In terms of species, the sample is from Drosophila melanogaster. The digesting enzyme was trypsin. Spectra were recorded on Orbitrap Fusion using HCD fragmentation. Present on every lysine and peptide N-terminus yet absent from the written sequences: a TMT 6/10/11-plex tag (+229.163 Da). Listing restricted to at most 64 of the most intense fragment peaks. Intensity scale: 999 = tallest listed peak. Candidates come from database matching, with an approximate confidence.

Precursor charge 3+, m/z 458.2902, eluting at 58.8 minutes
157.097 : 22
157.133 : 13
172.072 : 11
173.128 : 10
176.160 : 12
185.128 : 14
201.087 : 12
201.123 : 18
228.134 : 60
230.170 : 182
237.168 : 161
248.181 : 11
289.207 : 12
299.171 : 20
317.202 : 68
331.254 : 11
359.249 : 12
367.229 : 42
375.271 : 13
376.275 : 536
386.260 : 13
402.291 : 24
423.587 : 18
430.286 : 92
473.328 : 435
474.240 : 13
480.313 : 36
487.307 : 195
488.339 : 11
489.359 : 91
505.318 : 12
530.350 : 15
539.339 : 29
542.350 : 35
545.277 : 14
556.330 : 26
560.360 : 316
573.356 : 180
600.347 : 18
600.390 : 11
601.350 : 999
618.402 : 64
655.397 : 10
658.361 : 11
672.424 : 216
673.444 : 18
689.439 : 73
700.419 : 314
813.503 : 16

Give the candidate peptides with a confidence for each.
SLGNVISPK - firm, 99%

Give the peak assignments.
y1 +K = 376.28, y2 +P = 473.33, y2 2+ = 237.17, y3 +S = 560.36, y4 +I = 673.44, b1 +S = 317.20, b2 +L = 430.29, b3 +G = 487.31, b4 +N = 601.35, b5 +V = 700.42, b6 +I = 813.50, y1-NH3 = 359.25, y3-H2O = 542.35, a1 = 289.21, a2 = 402.29, a4 = 573.36, a5 = 672.42, internal-GN = 172.07, internal-IS-CO = 173.13, internal-IS = 201.12, cleaved tag = 230.17

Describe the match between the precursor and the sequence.
Calculated m/z: 458.2903; error: -0.3 ppm.

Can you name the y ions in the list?
y1, y2, y3 and y4.

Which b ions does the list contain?
b1, b2, b3, b4, b5 and b6.